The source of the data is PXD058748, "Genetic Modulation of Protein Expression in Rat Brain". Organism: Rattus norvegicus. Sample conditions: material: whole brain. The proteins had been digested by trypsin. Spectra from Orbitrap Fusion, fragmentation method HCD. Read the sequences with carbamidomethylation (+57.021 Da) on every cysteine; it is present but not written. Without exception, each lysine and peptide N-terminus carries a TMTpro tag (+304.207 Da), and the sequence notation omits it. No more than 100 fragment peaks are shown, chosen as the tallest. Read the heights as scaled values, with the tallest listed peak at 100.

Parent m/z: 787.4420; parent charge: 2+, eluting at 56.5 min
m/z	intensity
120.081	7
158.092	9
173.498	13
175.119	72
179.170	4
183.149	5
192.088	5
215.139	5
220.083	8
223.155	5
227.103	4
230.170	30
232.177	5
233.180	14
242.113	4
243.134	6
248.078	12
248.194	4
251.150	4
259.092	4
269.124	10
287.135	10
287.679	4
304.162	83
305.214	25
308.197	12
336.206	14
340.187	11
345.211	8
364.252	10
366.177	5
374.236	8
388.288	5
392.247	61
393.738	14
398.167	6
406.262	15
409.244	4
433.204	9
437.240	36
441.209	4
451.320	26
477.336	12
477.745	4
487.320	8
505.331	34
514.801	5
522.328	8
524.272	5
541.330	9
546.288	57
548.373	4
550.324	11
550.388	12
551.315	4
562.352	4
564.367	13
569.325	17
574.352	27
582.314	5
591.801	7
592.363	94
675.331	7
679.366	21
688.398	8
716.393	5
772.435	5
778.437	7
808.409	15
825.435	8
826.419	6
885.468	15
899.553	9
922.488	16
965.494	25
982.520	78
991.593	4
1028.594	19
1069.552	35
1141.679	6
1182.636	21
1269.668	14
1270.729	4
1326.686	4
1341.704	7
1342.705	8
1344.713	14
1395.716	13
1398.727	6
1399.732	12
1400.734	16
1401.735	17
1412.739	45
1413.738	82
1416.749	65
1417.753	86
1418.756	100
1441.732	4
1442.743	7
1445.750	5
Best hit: SLSPPLELEER [99%]
PTMs: only the fixed ones
Theoretical neutral mass: 1572.8684 Da
Matched intensity: 49%
Bonds covered: 9 of 10
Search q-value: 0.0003
From protein: Tuberin (Tsc2, P49816)
Residues: 538-548
Organism: Rattus norvegicus
Neutral mass: 1572.869 Da
Order taken from the database: P5-L6
Fragment assignments:
b3 592.363
y2 304.162
y8 982.520
y1 175.119
b1 392.247
y4 546.288
int(PPLE) 437.240
y9 1069.552
b2 505.331
b3-H2O 574.352
y8-NH3 965.494
cleaved tag 305.214
int(PPLELE) 679.366
y10 1182.636
b7 1028.594
y7 885.468
a3 564.367
int(PPL) 308.197
a2 477.336
int(PPLEL) 550.324
int(PLE) 340.187
y2-NH3 287.135
a1 364.252
b6 899.553
y1-NH3 158.092
y3 433.204
b2-H2O 487.320
y5 675.331
parent-H2O(2+) 778.437
b8 1141.679
int(LE) 243.134
int(LE-CO) 215.139
int(PLELE) 582.314
b9 1270.729
int(EE) 259.092